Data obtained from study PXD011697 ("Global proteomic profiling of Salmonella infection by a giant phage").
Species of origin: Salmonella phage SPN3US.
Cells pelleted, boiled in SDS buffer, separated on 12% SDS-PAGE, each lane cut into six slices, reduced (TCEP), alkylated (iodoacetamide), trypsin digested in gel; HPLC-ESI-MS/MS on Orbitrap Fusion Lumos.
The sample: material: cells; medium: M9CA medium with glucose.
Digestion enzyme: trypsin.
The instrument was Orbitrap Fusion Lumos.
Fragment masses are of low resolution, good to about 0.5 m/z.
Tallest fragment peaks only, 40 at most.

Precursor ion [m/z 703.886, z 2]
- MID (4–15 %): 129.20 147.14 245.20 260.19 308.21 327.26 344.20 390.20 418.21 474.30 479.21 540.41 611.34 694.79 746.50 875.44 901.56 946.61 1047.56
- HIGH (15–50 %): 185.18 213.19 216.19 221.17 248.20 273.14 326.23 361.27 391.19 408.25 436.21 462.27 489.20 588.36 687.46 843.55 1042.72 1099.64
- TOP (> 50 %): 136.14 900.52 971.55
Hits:
1) YGSGAAGGVVNIITK (confidence 0.99)
Molecular formula: C62H103N17O20 | Calculated mass: 1405.7565 Da | Backbone bonds with an ion: 12 of 14 | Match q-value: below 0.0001 | Observed mass: 1405.757 Da | Residues whose order the peaks leave open: Y1-G2, G8-V9
Interpreted peaks:
129.20	y1-18
147.14	y1
221.17	b2
248.20	y2
308.21	b3
344.20	y3-17
361.27	y3
408.25	a5
418.21	b5-18
436.21	b5
474.30	y4
479.21	a6
489.20	b6-18
588.36	y5
687.46	y6
694.79	parent-18(2+)
843.55	y8
900.52	y9
901.56	y9 isotope
971.55	y10
1042.72	y11
1099.64	y12